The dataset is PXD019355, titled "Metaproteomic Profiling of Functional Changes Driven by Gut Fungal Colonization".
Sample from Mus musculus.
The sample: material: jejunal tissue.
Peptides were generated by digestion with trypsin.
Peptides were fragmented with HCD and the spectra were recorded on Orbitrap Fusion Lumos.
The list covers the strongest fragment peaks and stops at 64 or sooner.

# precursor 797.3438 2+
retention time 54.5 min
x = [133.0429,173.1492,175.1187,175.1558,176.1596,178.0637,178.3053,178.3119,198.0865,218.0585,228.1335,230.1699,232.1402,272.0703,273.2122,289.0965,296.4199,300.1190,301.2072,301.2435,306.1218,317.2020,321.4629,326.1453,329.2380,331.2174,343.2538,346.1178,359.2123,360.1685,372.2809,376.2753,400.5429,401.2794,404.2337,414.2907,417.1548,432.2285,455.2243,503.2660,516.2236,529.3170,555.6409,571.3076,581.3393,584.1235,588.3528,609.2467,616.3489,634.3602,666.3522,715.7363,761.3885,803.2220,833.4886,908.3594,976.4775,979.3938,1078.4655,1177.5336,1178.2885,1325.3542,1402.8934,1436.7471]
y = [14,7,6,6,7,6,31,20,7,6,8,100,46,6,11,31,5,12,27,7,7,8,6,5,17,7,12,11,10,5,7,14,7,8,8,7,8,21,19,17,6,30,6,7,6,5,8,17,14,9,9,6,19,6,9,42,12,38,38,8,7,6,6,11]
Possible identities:
* AGC[Carbamidomethyl]QVVAPSDMMDGR, confident, 99%
Molecular formula: C62H104N20O23S3
Calculated mass: 1592.6745 Da
Error: -0.9 ppm
Share of listed intensity explained: 31%
Backbone bonds with an ion: 8 of 14
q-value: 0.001
From protein: Delta-aminolevulinic acid dehydratase (Alad, P10518)
Taxon: Mus musculus
Neutral mass: 1592.673 Da
Stretches of unproven order: A1-C3, P8-D10, M11-D13
Identified fragments:
y1 +R: 175.1187
y2 +G: 232.1402
y5 +MMD: 609.2467
y8 +PSD: 908.3594
y9 +A: 979.3938
y10 +V: 1078.4655
y11 +V: 1177.5336
b3 +AGC[Carbamidomethyl]: 289.0965
b4 +Q: 417.1548
b5 +V: 516.2236
PSD internal: 300.1190
GC[Carbamidomethyl]Q internal: 346.1178
imm. C(cam): 133.0429